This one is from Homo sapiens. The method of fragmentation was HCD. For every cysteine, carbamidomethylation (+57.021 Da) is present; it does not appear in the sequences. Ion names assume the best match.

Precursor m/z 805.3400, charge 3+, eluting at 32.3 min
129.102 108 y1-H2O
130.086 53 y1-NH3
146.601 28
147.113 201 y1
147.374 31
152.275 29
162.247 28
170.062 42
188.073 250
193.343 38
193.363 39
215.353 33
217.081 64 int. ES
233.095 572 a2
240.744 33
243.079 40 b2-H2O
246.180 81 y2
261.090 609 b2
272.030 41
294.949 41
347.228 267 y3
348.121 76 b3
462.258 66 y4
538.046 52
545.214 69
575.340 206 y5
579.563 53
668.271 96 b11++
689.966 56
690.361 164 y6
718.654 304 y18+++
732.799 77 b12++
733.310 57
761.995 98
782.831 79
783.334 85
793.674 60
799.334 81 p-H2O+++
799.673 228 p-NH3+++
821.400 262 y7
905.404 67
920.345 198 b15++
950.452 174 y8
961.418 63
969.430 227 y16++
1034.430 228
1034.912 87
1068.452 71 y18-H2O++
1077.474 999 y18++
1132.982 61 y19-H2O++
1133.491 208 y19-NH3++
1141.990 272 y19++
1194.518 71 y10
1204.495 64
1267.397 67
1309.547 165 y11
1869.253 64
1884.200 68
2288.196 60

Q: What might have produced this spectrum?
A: MESEEENKKDDEEMDIDTVK, probability 0.99